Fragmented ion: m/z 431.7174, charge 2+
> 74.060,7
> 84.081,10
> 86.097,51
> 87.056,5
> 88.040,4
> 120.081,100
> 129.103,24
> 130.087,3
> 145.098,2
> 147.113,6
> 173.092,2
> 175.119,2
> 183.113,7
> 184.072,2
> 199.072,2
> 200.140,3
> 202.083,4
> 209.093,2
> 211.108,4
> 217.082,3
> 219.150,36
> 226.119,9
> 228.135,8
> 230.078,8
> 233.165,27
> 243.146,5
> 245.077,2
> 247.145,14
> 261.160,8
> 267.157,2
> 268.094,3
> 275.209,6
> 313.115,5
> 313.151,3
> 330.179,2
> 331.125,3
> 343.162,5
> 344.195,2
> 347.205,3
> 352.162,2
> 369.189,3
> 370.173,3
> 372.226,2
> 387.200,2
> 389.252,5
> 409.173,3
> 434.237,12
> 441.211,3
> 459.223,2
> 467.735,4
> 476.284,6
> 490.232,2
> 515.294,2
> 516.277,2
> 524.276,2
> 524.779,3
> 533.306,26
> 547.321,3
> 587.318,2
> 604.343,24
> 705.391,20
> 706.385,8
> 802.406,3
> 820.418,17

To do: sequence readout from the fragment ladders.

Neutral mass 861.420 Da (precursor m/z 431.7174, 2+).

y ions, from the C-terminus, starting at water plus a proton (19.018):
y1 147.113: +128.095 = K
y2 275.209: +128.096 = K
y3 389.252: +114.043 = N
y4 476.284: +87.032 = S
y5 533.306: +57.022 = G
y6 604.343: +71.037 = A
y7 705.391: +101.048 = T
From the last y ion to the whole peptide (MH+): 157.04 = D with the terminal +42.01

Result: (+42.01)-DTAGSNKK, 861.419 Da (calculated).

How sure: 0.99
Annotation: immonium T 74.060; immonium K-NH3 84.081; immonium N 87.056; immonium D 88.040; y1-H2O 129.103; y1-NH3 130.087; y1 147.113; y5²⁺ 267.157; y2 275.209; y7-H2O²⁺ 344.195; y3-NH3 372.226; y3 389.252; y4 476.284; y5-H2O 515.294; y5-NH3 516.277; y5 533.306; y6-NH3 587.318; y6 604.343; y7 705.391; y7+i 706.385